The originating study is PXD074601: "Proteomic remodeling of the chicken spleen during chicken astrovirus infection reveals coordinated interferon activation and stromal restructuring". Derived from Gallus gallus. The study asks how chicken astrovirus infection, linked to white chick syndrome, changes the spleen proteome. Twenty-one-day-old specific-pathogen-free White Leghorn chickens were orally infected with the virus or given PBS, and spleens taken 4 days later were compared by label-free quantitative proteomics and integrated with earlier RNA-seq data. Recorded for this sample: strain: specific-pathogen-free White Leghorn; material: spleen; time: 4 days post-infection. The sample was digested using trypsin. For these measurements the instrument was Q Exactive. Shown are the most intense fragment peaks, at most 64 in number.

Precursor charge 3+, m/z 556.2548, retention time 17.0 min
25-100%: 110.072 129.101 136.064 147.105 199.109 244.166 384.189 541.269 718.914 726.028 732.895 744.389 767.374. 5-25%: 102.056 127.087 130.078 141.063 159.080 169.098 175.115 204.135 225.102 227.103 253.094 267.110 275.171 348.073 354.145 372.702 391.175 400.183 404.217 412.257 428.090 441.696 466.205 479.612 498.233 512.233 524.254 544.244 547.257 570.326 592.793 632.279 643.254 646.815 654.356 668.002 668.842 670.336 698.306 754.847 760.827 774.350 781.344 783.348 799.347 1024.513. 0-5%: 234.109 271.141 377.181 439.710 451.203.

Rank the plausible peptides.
{"TGTDHMKEPEHEGAK": 0.99}

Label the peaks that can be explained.
y3 (275.17), y4 (404.22), y5 (541.27), y5^2 (271.14), y7 (767.37), y7^2 (384.19), y9 (1024.51), y11^2 (646.82), y13^2 (754.85), y14^2 (783.35), b6 (643.25), b11^2 (632.28), b14^2 (760.83), y5-NH3 (524.25), y8-H2O^2 (439.71), y14-H2O^2 (774.35), b8-H2O^2 (441.70), int. TDH (354.15), int. DHMK (512.23), imm E (102.06), imm H (110.07)

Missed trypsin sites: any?
The enzyme failed to cut after K7, giving a count of 1.

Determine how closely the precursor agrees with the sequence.
The deviation from the calculated m/z of 556.2545 is +0.5 ppm.

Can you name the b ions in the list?
b6, b11 and b14.

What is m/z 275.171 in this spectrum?
The signal at m/z 275.171 is annotated y3: the last 3 residues (GAK), charge 1+.